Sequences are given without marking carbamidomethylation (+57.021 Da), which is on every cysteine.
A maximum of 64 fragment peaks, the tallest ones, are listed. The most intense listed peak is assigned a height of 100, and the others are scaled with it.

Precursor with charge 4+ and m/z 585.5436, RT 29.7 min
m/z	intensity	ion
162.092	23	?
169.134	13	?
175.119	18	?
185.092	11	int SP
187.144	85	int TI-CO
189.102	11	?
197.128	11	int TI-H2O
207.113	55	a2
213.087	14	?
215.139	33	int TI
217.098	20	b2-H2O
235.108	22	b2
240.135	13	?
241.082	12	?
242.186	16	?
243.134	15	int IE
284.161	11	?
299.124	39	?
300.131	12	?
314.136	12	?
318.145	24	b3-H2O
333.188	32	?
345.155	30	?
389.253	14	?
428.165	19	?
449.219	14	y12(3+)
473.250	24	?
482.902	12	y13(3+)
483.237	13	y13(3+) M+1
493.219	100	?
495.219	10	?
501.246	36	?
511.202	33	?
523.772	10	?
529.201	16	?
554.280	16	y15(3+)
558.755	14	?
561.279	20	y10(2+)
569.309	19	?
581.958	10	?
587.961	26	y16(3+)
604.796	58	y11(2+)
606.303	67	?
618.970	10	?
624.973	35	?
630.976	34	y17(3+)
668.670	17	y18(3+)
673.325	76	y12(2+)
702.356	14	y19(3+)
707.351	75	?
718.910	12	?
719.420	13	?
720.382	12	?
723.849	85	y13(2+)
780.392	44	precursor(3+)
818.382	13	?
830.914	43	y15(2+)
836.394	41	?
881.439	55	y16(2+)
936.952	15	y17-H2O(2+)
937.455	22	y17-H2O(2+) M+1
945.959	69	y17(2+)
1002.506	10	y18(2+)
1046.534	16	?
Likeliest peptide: FSTIETTLTHSSPMSYGRPRA, secure
Precursor mass error: +3.3 ppm; Backbone bonds with an ion: 9 of 20; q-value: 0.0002; Protein's organism: Arabidopsis thaliana; Stretches of unproven order: F1-S2, T7-L8, S12-A21

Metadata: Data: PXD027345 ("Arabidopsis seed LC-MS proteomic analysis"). Source organism: Arabidopsis thaliana. Sample conditions: strain: Columbia-0; material: germinating seeds; genotype: wild type; extract: total protein, chloroform/methanol precipitation, tryptic digest. The peptides result from digestion with trypsin. Precursors were fragmented using HCD; instrument: Q Exactive HF.